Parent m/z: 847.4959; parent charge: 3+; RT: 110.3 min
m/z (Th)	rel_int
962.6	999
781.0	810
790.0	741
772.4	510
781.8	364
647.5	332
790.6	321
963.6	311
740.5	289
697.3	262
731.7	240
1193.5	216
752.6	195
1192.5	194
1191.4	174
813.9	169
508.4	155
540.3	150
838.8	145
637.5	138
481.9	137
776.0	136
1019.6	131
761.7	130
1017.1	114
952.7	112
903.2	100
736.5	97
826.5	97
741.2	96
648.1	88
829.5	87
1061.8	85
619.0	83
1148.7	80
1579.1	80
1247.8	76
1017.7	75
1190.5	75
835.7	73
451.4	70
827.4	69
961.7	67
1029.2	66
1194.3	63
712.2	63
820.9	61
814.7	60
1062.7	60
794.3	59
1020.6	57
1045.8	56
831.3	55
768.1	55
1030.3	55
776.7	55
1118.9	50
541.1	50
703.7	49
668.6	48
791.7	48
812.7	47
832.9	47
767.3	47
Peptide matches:
* [+304.2071]-IK[+304.2071]GD[+57.0215]VDVSVPEVEGK[+304.2071], moderate, 70%
Ion assignments: y6 = 962.6 | b9-H2O²⁺ = 781.0 | b9²⁺ = 790.0 | b6²⁺ = 647.5 | y6+i = 963.6 | b8²⁺ = 740.5 | b7²⁺ = 697.3 | y11²⁺ or b8-H2O²⁺ = 731.7 | y2 = 508.4 | b4²⁺ = 540.3 | b10²⁺ = 838.8 | y3 = 637.5 | y6²⁺ = 481.9 | b13²⁺ = 1017.1 | b12²⁺ = 952.7 | b11²⁺ = 903.2 | y4 = 736.5 | b10-H2O²⁺ = 829.5 | y7 or b4-H2O = 1061.8 | y8 = 1148.7 | b9 = 1579.1 | y9 = 1247.8 | y1 = 451.4 | b14²⁺ = 1045.8

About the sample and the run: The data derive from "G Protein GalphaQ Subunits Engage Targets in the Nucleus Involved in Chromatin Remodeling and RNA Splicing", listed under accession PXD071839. Source species: Homo sapiens. Sample conditions: strain: HEK293A; material: cells; extract: streptavidin pulldown of biotinylated proteins; multiplexed conditions: Galphaq(Q209L)-TurboID, Galphaq(wild type)-TurboID, TurboID-CaaX control. Protein digestion was performed with trypsin. The spectra come from Orbitrap Fusion, and fragmentation was by CID. Expect fragment mass errors of up to 0.5 m/z.